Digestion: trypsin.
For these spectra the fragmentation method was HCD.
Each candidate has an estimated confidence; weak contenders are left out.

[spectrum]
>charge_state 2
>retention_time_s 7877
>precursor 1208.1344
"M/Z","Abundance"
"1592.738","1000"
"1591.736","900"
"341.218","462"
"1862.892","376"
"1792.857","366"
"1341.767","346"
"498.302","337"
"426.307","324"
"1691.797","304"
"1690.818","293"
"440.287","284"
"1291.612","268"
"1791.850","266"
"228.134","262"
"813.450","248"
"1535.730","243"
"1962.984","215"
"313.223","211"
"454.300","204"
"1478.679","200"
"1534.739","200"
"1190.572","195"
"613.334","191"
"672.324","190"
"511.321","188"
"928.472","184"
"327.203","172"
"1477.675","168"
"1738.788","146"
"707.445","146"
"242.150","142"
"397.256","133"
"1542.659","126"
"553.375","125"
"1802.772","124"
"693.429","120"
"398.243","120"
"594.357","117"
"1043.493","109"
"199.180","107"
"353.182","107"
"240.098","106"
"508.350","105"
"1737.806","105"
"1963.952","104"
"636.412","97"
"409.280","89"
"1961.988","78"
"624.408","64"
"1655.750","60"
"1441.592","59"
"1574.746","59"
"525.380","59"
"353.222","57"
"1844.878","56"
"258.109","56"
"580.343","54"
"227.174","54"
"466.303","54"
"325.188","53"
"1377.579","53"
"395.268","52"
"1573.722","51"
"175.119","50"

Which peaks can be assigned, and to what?
397.256 = y3, 498.302 = y4, 613.334 = y5, 813.450 = y7, 928.472 = y8, 1043.493 = y9, 1190.572 = y10, 1291.612 = y11, 1477.675 = y12, 1534.739 = y13, 1591.736 = y14, 1690.818 = y15, 1791.850 = y16, 1862.892 = y17, 1961.988 = y18, 227.174 = b2, 341.218 = b4, 454.300 = b5, 553.375 = b6, 624.408 = b7, 1573.722 = y14-H2O, 1844.878 = y17-H2O, 707.445 = b8-H2O, 199.180 = a2, 313.223 = a4, 426.307 = a5, 228.134 = LGG internal, 327.203 = GGIV internal, 1478.679 = y12 M+1, 1535.730 = y13 M+1, 1592.738 = y14 M+1, 1792.857 = y16 M+1

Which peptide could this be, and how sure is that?
LLGGIVATVGGWTFDDSIDTHLK
Probability correct: 99%
Other possibilities: n/a

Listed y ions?
y3, y4, y5, y7, y8, y9, y10, y11, y12, y13, y14, y15, y16, y17 and y18.

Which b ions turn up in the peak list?
b2, b4, b5, b6 and b7.

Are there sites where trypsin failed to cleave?
It has none.